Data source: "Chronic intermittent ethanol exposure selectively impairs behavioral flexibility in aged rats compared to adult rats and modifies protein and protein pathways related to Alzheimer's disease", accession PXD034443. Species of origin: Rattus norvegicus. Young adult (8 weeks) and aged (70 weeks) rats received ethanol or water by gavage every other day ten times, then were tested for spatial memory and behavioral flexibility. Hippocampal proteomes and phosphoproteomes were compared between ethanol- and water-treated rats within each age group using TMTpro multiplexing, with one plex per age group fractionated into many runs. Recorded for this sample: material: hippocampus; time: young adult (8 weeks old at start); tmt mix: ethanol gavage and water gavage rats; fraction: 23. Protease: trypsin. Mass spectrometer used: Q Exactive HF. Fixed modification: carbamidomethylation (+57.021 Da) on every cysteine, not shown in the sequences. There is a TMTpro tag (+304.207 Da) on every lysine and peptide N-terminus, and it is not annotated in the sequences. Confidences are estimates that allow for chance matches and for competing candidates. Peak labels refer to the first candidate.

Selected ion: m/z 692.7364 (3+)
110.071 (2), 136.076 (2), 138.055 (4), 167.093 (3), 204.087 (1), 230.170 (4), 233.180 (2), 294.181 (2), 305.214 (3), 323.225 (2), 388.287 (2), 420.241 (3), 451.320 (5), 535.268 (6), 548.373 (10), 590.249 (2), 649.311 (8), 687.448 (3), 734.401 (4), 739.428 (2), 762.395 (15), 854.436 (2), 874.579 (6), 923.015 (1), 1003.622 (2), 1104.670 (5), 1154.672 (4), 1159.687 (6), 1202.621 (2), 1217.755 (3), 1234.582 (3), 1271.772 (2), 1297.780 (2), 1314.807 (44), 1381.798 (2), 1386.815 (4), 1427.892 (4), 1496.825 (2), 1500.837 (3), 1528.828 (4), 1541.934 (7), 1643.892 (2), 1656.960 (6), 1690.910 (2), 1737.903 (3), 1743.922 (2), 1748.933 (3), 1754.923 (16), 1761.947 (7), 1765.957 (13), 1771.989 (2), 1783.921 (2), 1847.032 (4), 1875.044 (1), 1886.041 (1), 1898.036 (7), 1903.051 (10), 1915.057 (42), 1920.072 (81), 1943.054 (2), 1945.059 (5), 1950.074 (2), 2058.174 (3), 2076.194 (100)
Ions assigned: 451.320 y1 +K | 548.373 y2 +P | 874.579 y5 +AVR | 1003.622 y6 +E | 1104.670 y7 +T | 1217.755 y8 +L | 1314.807 y9 +P | 1427.892 y10 +L | 1541.934 y11 +N | 1656.960 y12 +D | 420.241 b1 +D | 535.268 b2 +D | 649.311 b3 +N | 762.395 b4 +L | 1202.621 b8 | 1528.828 b11 +AVR | 687.448 y3-NH3 | 1297.780 y9-NH3 | 734.401 a4 | 1500.837 a11 | 2076.194 p | 305.214 whole tag
Best match: DDNLPLTEAVRPK
Posterior probability: 99%
Elemental formula: C79[13C]14H156N20[15N]4O28; Precursor error: +0.1 ppm; Explained intensity: 48%; Cleavages seen: 10 of 12; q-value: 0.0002; Residues the ladder does not order: A9-R11